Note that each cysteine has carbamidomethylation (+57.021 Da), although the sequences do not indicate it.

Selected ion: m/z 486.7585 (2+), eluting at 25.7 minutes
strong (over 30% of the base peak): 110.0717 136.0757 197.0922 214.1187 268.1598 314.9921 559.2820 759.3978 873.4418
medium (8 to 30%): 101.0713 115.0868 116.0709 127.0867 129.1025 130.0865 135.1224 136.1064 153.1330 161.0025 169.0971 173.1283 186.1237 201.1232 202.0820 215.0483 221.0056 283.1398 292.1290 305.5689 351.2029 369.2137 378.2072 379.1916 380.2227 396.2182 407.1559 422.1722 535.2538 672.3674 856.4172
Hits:
  VNSIYQDK[Label:13C(6)], probability 99%
Chemical formula: C36[13C]6H67N11O15 | Monoisotopic mass: 971.5019 Da | Intensity explained: 64% | Backbone bonds with an ion: 7 of 7 | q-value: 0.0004 | Measured neutral mass: 971.502 Da
Fragment ions: imm(Q) 101.07 | y1-H2O 135.12 | imm(Y) 136.08 | y1-NH3 136.11 | y1 153.13 | internal-SI-CO 173.13 | a2 186.12 | b2-NH3 197.09 | internal-SI 201.12 | internal-NS 202.08 | b2 214.12 | y2 268.16 | b3-H2O 283.14 | internal-YQ 292.13 | y3-H2O 378.21 | y3-NH3 379.19 | y3 396.22 | internal-YQD 407.16 | y4 559.28 | y5 672.37 | y6 759.40 | y7-NH3 856.42 | y7 873.44

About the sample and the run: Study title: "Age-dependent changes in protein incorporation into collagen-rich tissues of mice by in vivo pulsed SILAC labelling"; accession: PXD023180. Species sampled: Mus musculus. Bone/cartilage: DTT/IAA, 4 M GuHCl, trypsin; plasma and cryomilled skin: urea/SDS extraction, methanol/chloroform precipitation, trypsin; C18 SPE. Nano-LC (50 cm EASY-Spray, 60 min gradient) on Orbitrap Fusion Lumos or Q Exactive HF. Digestion enzyme: trypsin. Precursors were fragmented using HCD.